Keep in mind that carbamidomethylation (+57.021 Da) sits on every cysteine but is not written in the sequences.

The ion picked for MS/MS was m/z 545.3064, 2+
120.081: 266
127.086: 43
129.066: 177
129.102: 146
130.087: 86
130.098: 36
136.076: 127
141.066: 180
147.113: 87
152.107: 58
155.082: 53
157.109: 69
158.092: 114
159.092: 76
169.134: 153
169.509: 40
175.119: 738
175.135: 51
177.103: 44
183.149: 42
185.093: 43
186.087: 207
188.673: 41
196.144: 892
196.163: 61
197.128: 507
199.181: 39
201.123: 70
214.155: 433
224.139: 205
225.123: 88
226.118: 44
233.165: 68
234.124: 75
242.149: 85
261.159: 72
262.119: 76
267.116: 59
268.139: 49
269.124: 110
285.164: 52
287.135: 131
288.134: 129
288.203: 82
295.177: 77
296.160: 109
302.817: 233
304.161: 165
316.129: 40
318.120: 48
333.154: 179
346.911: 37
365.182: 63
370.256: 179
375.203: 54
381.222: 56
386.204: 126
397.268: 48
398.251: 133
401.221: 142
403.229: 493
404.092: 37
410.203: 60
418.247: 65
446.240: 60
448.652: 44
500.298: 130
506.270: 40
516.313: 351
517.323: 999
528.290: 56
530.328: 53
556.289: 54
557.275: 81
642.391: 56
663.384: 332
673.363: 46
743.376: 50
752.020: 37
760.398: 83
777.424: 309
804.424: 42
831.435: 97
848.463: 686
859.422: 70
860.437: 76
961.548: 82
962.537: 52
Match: QLANFIVER [0.99]
PTMs: none; Mass error: +0.4 ppm; Share of listed intensity explained: 48%; Backbone bonds with an ion: 8 of 8; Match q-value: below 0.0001; Observed mass: 1088.598 Da; Order not fixed by the main ion series: none
Identified fragments:
120.081,immonium F
157.109,y1-18
158.092,y1-17
175.119,y1
186.087,internal AN
214.155,a2
224.139,b2-18
225.123,b2-17
233.165,internal FI-28
234.124,internal NF-28
242.149,b2
261.159,internal FI
262.119,internal NF
287.135,y2-17
295.177,b3-18
296.160,b3-17
304.161,y2
333.154,internal ANF
375.203,internal NFI
386.204,y3-17
403.229,y3
410.203,b4-17
446.240,internal LANF
516.313,y4
556.289,b5-18
557.275,b5-17
663.384,y5
760.398,y6-17
777.424,y6
831.435,y7-17
848.463,y7
961.548,y8

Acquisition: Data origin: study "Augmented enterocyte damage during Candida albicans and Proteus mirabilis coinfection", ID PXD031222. The study covers Candida albicans and Proteus mirabilis HI4320. Conditions of this sample: strain: HI4320; medium: KBM cell culture medium; treatment: none (unconditioned medium); time: 5 h. Proteins were proteolysed with trypsin. The instrument in this experiment was Q Exactive HF.